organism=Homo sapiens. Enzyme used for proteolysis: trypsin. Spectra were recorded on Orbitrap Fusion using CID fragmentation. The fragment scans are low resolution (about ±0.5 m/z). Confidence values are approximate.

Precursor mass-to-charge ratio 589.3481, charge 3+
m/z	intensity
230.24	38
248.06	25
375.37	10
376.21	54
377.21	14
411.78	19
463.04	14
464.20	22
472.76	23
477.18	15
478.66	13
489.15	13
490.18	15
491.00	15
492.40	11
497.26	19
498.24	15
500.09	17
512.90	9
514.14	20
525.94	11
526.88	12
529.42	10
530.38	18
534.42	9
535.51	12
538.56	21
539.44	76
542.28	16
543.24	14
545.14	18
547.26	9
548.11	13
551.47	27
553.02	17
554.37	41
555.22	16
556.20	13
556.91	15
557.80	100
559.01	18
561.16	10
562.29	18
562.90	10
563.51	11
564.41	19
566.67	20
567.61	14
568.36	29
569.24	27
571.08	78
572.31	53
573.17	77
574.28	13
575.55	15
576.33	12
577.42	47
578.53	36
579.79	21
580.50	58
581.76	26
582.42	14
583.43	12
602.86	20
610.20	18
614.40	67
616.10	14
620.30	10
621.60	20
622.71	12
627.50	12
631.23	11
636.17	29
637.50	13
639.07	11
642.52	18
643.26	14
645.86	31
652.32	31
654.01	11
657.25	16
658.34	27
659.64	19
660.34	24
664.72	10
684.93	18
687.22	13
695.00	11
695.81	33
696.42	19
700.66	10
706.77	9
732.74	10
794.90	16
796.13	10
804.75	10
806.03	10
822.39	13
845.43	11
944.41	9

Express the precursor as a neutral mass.
(m/z − 1.00728) × 3 = 1765.022 Da.

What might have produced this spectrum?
{"(tmt)-GLGDC(cam)LVK(ac)IYK(tmt)": "99%"}

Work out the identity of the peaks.
557.80: b8++, 539.44: y2, 614.40: b9++, 376.21: y1, 554.37: b4-H2O, 695.81: b10++, 652.32: y3, 472.76: b7++, 555.22: b4-H2O 13C, 377.21: y1 13C, 822.39: y4, 845.43: b6, 944.41: b7